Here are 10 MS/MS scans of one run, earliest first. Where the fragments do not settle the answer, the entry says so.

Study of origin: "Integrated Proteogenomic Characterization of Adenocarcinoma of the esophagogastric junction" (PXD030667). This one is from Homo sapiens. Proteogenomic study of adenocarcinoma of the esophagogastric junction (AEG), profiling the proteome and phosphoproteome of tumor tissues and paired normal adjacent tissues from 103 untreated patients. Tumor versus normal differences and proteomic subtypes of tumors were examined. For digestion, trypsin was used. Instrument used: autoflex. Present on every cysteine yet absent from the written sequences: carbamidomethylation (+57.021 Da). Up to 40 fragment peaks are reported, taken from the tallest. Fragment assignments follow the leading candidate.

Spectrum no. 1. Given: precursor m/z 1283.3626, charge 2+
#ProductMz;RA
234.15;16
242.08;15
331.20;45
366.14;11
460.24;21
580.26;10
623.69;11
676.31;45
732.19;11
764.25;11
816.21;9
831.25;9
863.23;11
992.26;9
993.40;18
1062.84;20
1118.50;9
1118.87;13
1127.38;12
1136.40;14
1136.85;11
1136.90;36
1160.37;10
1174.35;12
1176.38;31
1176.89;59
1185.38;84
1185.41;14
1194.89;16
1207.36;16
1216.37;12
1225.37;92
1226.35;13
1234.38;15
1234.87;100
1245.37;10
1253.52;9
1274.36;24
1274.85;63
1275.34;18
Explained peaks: 331.20 is y3; 460.24 is y4; 676.31 is y6; 993.40 is y9; 1234.38 is precursor-H3PO4 2+; 1274.36 is precursor-H2O 2+; 1274.85 is precursor-NH3 2+
Interpretation: ES(ph)EHDS(ph)DESS(ph)DDDSDSEEPSK (25%) or ES(ph)EHDS(ph)DES(ph)SDDDSDSEEPSK (20%) or ES(ph)EHDSDES(ph)S(ph)DDDSDSEEPSK (20%) or ESEHDS(ph)DES(ph)S(ph)DDDSDSEEPSK (10%) or none of these (25%)

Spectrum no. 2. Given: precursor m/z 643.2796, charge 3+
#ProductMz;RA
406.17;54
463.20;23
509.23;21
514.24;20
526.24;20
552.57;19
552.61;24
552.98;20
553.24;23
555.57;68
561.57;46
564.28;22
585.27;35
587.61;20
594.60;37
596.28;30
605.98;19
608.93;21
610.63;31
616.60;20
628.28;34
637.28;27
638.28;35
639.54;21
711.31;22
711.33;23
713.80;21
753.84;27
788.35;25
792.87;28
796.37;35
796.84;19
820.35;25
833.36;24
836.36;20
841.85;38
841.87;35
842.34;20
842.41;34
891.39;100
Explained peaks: 406.17 is y3; 463.20 is b5-H3PO4; 610.63 is precursor-H3PO4 3+; 637.28 is precursor-H2O 3+; 711.33 is b12 2+; 792.87 is b14-H3PO4 2+; 833.36 is b14-NH3 2+; 836.36 is y13 2+; 841.85 is b14 2+; 842.41 is b15-H3PO4 2+; 891.39 is b15 2+
Interpretation: AGQHS(ph)PLREEHVTCVQ (65%) or none of these (35%)

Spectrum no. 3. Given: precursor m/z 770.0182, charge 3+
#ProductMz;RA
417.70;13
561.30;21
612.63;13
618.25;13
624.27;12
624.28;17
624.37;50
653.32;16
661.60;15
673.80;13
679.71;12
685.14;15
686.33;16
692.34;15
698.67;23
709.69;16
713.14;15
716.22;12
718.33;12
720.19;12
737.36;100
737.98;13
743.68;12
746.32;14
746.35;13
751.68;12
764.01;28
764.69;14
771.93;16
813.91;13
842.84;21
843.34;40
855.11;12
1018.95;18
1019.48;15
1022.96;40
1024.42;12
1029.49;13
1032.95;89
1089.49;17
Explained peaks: -
Interpretation: unknown

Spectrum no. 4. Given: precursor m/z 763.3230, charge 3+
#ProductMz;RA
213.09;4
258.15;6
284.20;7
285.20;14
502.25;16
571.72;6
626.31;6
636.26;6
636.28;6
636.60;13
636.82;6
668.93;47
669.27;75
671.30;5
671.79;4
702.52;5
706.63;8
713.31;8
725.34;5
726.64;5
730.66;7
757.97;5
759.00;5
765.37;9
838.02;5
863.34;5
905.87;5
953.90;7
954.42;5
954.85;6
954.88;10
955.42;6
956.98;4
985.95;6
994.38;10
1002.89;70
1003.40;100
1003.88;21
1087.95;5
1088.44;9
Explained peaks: 213.09 is int(PD); 258.15 is y2-H2O; 284.20 is b3; 502.25 is y4; 668.93 is y17 3+; 669.27 is y17 3+ 13C; 706.63 is y18 3+; 713.31 is b13 2+; 730.66 is precursor-H3PO4 3+; 765.37 is y7-H3PO4; 863.34 is y7; 953.90 is y17-H3PO4 2+; 994.38 is y17-NH3 2+; 1002.89 is y17 2+; 1003.40 is y9-H2O; 1087.95 is y19 2+; 1088.44 is y19 2+ 13C
Interpretation: LGIPDENFEDHSAPPS(ph)PEEK (60%) or none of these (40%)

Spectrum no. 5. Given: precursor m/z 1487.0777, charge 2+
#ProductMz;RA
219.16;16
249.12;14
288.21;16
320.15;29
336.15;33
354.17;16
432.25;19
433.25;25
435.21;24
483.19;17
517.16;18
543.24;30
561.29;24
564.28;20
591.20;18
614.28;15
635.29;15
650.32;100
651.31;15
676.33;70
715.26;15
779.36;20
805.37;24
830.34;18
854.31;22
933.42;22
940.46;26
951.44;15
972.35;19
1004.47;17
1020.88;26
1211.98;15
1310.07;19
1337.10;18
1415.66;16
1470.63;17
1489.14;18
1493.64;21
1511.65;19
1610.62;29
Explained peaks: 288.21 is y2; 336.15 is b3; 432.25 is y4; 561.29 is y5; 650.32 is b6; 676.33 is y6; 805.37 is y7; 854.31 is y15 2+; 933.42 is b9; 1004.47 is b10
Interpretation: STFVQSPADACTPPDTS(ph)S(ph)ASEDEGSLR via the M+1 peak (20%) or STFVQSPADACTPPDTS(ph)SAS(ph)EDEGSLR via the M+1 peak (15%) or STFVQSPADACTPPDT(ph)SS(ph)ASEDEGSLR via the M+1 peak (10%) or STFVQSPADACTPPDT(ph)S(ph)SASEDEGSLR via the M+1 peak (10%) or none of these (45%)

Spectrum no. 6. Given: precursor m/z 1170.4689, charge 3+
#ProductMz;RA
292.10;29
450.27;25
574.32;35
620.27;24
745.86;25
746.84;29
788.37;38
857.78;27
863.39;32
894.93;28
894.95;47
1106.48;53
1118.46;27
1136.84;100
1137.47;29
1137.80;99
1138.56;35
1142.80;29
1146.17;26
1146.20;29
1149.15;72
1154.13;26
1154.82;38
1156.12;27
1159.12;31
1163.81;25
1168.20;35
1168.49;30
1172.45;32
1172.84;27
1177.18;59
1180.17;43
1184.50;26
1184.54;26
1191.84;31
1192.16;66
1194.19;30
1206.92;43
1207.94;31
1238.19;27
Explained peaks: -
Interpretation: not identified

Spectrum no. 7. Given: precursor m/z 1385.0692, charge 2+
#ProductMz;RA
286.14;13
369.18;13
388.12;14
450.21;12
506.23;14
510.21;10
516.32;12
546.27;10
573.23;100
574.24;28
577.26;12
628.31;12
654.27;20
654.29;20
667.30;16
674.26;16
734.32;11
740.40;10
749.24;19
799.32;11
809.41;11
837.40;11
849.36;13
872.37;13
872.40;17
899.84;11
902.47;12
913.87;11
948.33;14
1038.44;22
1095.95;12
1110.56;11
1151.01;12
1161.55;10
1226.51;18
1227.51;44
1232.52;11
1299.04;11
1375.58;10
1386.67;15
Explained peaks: 573.23 is y5; 654.29 is int(PPCTPT); 849.36 is b8-NH3; 872.37 is y8; 1038.44 is b10; 1226.51 is y11
Interpretation: YSLADQTSGDQS(ph)PLPPCTPTPPCAE (55%) or none of these (45%)

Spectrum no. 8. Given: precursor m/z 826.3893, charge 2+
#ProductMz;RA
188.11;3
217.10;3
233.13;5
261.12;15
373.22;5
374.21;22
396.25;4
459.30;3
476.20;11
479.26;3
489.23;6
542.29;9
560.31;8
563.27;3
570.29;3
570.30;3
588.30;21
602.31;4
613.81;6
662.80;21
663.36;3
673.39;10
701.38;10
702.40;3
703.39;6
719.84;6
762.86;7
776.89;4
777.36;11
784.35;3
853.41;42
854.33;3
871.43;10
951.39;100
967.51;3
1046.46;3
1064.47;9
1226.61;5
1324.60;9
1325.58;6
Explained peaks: 233.13 is int(PY-CO); 261.12 is int(PY); 373.22 is y3; 374.21 is int(LPY); 476.20 is y8 2+; 542.29 is int(PYIPA); 560.31 is a5; 588.30 is b5; 613.81 is y11-H3PO4 2+; 662.80 is y11 2+; 673.39 is a6; 701.38 is b6; 853.41 is y8-H3PO4; 854.33 is y7; 951.39 is y8; 1046.46 is y9-H2O; 1064.47 is y9; 1226.61 is y11-H3PO4; 1324.60 is y11
Interpretation: VDLPYIPAENS(ph)PTR (90%)
Elemental formula: C70H111N18O26P; Calculated monoisotopic mass: 1650.7655 Da; Precursor error: -0.9 ppm; Intensity explained: 77%; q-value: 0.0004

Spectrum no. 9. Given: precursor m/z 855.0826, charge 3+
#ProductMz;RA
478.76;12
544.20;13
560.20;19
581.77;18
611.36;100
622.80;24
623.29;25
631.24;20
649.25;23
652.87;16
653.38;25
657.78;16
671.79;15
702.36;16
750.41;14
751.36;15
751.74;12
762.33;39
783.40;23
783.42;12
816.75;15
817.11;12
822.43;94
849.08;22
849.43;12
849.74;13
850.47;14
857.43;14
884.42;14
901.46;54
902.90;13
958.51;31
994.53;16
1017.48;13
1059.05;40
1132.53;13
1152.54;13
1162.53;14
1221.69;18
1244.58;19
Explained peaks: 560.20 is b5-H2O; 611.36 is y11 2+; 622.80 is b12-H3PO4 2+; 623.29 is b12-H3PO4 2+ 13C; 631.24 is b6-H2O; 649.25 is b6; 652.87 is y12-H3PO4 2+; 671.79 is b12 2+; 762.33 is b7; 822.43 is precursor-H3PO4 3+; 849.08 is precursor-H2O 3+; 901.46 is y16 2+; 1059.05 is y19 2+; 1152.54 is b21 2+; 1221.69 is y11; 1244.58 is b12-H3PO4
Interpretation: SETEMALGKDVT(ph)PPPETEVVLIK (80%) or none of these (20%)

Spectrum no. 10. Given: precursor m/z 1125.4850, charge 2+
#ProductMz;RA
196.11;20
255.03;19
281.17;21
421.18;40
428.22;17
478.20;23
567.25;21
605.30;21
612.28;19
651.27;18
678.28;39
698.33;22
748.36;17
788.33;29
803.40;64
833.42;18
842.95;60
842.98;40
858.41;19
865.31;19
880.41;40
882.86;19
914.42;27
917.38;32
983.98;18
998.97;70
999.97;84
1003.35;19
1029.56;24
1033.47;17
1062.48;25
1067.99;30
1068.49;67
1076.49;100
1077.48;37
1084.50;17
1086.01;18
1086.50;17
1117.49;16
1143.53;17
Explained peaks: 255.03 is b2; 567.25 is b8-H3PO4; 651.27 is y5; 788.33 is y6; 865.31 is b10; 880.41 is b11-H3PO4; 914.42 is y17 2+; 917.38 is y7; 1033.47 is y20-NH3 2+; 1076.49 is precursor-H3PO4 2+; 1143.53 is y9
Interpretation: S(ph)SPAGGGAEALELLEHCGVCR (70%) or SS(ph)PAGGGAEALELLEHCGVCR (15%)